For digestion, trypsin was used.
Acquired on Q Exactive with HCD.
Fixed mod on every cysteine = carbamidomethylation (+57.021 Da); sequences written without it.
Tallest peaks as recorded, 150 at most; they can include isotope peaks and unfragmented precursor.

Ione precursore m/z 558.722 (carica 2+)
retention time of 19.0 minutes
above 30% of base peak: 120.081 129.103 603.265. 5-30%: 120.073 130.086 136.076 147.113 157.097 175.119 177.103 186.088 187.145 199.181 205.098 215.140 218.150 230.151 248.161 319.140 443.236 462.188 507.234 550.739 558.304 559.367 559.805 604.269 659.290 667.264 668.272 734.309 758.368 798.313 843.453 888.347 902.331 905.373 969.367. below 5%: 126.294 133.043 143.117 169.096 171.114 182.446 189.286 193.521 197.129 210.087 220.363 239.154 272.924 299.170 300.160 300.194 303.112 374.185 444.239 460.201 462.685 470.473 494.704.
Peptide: FGNMCGQM[Oxidation]R, 99%
Modifications: oxidation on M8 | Molecular formula: C43H69N15O14S3 | Theoretical neutral mass: 1115.4311 Da | Explained intensity: 48% | Backbone bonds with an ion: 6 of 8 | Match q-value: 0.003 | Order not fixed by the main ion series: G6-M8
Peaks accounted for: 175.119 [y1] | 507.234 [y4] | 667.264 [y5] | 798.313 [y6] | 969.367 [y8] | 205.098 [b2] | 319.140 [b3] | 443.236 [y4-CH4SO] | 603.265 [y5-CH4SO] | 734.309 [y6-CH4SO] | 905.373 [y8-CH4SO] | 177.103 [a2] | 303.112 [internal GNM] | 120.081 [imm. F] | 133.043 [imm. C(cam)] | 444.239 [y4-CH4SO M+1] | 604.269 [y5-CH4SO M+1] | 668.272 [y5 M+1]